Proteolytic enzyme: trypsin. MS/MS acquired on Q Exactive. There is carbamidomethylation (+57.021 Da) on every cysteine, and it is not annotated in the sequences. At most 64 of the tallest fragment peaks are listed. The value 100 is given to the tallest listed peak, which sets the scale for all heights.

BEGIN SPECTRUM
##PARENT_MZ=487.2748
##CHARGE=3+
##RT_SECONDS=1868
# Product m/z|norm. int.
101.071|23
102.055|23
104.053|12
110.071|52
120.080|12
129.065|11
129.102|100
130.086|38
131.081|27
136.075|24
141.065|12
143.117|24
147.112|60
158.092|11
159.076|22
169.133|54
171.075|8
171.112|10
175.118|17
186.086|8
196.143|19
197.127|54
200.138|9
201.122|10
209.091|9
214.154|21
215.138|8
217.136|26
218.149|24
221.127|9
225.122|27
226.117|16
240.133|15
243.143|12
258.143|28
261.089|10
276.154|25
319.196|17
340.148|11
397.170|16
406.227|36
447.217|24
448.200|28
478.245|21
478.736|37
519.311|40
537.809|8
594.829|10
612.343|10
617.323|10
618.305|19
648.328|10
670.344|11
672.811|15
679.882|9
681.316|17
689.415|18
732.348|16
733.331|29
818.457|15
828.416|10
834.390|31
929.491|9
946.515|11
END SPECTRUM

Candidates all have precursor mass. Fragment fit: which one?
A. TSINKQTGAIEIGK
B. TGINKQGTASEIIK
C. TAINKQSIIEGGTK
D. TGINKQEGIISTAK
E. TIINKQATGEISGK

D, TGINKQEGIISTAK. b and y ions that find a matching peak: 2 for A, 7 for B, 2 for C, 13 for D and 3 for E.

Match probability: 99%
Fragment assignments:
mz,ion
101.07,imm(Q)
102.06,imm(E)
129.10,y1-H2O
130.09,y1-NH3
131.08,a2
141.07,b2-H2O
147.11,y1
159.08,b2
200.14,y2-H2O
201.12,y2-NH3
218.15,y2
319.20,y3
406.23,y4
519.31,y5
537.81,y10++
594.83,y11++
679.88,y13++
689.42,y7
818.46,y8
828.42,b8
929.49,y9-NH3
946.52,y9